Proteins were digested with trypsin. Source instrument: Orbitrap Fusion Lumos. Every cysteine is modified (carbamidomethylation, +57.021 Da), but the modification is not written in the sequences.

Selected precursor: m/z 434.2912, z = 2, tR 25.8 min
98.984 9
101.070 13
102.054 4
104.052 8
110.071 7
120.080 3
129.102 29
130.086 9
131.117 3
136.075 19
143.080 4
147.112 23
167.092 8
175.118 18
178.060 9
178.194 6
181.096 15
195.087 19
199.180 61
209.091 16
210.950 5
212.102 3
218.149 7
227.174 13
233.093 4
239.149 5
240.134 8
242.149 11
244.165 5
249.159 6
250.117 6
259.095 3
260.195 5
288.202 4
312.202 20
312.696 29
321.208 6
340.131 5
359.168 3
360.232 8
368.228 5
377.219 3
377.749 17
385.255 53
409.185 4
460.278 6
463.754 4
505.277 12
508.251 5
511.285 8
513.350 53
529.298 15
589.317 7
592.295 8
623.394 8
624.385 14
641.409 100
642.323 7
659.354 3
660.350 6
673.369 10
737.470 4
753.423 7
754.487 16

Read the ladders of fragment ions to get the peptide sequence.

With m/z 434.2912 and charge 2+, the precursor has a neutral mass of 866.568 Da.

y series, read from the C-terminus, starting from water plus a proton (19.018):
y1 175.118: +156.100 = R
y2 288.202: +113.084 = L/I
y3 385.255: +97.053 = P
y4 513.350: +128.095 = K
y5 641.409: +128.059 = Q
y6 754.487: +113.078 = L/I
Mass difference, last y ion to MH+: 113.09 = L/I

For the matched peptide, LLQKPLR, the calculated mass is 866.570 Da. Caveat: nothing in these steps tells L from I.

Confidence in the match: 0.99
Peak assignments:
* 101.07 = imm Q
* 175.12 = y1+
* 199.18 = a2+
* 227.17 = b2+
* 242.15 = internal-LQ
* 288.20 = y2+
* 312.70 = y5-NH3++
* 321.21 = y5++
* 368.23 = y3-NH3+
* 377.75 = y6++
* 385.26 = y3+
* 513.35 = y4+
* 624.39 = y5-NH3+
* 641.41 = y5+
* 737.47 = y6-NH3+
* 754.49 = y6+